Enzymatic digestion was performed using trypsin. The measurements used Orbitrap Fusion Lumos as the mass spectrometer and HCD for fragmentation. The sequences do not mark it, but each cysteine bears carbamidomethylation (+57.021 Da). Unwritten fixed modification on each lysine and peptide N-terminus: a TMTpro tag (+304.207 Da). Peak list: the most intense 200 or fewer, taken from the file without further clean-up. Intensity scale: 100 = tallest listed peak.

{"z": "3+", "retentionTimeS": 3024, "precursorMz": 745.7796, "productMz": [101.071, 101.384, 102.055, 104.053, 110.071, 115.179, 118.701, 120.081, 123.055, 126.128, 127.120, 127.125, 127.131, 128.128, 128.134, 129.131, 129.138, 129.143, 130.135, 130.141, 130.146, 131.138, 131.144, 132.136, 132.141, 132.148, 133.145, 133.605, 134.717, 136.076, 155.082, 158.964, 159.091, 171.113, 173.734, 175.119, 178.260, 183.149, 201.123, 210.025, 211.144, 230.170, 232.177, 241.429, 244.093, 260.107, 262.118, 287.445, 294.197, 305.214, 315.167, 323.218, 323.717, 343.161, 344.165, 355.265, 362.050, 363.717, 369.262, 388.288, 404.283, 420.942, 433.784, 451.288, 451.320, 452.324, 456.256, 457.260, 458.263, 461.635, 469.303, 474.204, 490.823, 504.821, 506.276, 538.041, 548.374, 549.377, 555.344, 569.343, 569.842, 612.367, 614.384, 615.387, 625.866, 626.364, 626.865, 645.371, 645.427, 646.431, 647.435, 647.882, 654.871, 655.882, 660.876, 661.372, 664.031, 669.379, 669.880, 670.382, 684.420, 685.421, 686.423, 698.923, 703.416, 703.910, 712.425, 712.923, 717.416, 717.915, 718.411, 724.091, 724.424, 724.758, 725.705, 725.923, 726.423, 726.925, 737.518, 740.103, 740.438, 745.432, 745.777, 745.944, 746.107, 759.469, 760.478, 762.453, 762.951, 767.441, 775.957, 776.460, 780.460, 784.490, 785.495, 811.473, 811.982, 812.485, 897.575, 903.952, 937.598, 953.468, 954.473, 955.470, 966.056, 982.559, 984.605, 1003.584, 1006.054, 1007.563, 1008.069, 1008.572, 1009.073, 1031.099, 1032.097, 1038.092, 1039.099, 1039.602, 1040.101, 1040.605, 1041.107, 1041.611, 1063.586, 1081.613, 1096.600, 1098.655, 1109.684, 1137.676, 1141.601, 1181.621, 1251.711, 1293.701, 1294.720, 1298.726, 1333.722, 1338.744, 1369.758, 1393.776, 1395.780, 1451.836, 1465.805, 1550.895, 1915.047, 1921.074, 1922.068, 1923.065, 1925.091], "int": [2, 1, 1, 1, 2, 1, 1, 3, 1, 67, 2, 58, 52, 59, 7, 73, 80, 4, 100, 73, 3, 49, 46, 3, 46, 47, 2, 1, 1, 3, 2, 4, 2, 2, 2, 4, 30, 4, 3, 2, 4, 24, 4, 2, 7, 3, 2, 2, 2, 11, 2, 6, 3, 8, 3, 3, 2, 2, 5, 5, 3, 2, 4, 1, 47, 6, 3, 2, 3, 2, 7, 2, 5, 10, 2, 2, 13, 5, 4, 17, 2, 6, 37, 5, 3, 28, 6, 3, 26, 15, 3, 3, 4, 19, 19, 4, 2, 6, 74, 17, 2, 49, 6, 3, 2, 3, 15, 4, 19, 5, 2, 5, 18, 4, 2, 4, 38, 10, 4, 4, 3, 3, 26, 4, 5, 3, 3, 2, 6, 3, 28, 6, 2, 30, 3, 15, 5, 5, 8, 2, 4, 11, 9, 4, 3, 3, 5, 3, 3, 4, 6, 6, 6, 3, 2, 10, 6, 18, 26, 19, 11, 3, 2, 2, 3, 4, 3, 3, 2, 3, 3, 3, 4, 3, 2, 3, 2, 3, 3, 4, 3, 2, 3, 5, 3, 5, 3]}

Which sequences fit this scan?
KEAAENSLVAYK [99%]

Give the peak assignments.
* 102.055 = imm. E
* 126.128 = reporter ion
* 127.120 = reporter ion
* 127.125 = reporter ion
* 127.131 = reporter ion
* 128.128 = reporter ion
* 128.134 = reporter ion
* 129.131 = reporter ion
* 129.138 = reporter ion
* 129.143 = reporter ion
* 130.135 = reporter ion
* 130.141 = reporter ion
* 130.146 = reporter ion
* 131.138 = reporter ion
* 131.144 = reporter ion
* 132.136 = reporter ion
* 132.141 = reporter ion
* 132.148 = reporter ion
* 133.145 = reporter ion
* 136.076 = imm. Y
* 171.113 = int(VA)
* 201.123 = int(SL)
* 244.093 = int(EN)
* 305.214 = intact tag
* 315.167 = int(NSL)
* 369.262 = b1++
* 433.784 = b2++
* 451.320 = y1+
* 452.324 = y1+ M+1
* 457.260 = y10+++
* 469.303 = b3++
* 504.821 = b4++
* 569.343 = b5++
* 569.842 = b5++ M+1
* 614.384 = y2+
* 615.387 = y2+ M+1
* 626.364 = b6++
* 626.865 = b6++ M+1
* 660.876 = b7-H2O++
* 661.372 = b7-H2O++ M+1
* 669.880 = b7++
* 670.382 = b7++ M+1
* 685.421 = y3+
* 686.423 = y3+ M+1
* 717.416 = b8-H2O++
* 717.915 = b8-H2O++ M+1
* 718.411 = b8-H2O++ M+2
* 726.423 = b8++
* 726.925 = b8++ M+1
* 737.518 = b1+
* 740.103 = p-NH3+++
* 740.438 = p-NH3+++ M+1
* 745.777 = p+++
* 746.107 = p+++ M+1
* 767.441 = b9-NH3++
* 775.957 = b9++
* 776.460 = b9++ M+1
* 784.490 = y4+
* 785.495 = y4+ M+1
* 811.473 = b10++
* 897.575 = y5+
* 937.598 = b3+
* 984.605 = y6+
* 1081.613 = y7-NH3+
* 1098.655 = y7+
* 1109.684 = a5+
* 1137.676 = b5+
* 1251.711 = b6+
* 1298.726 = y9+
* 1338.744 = b7+
* 1369.758 = y10+
* 1451.836 = b8+
* 1550.895 = b9+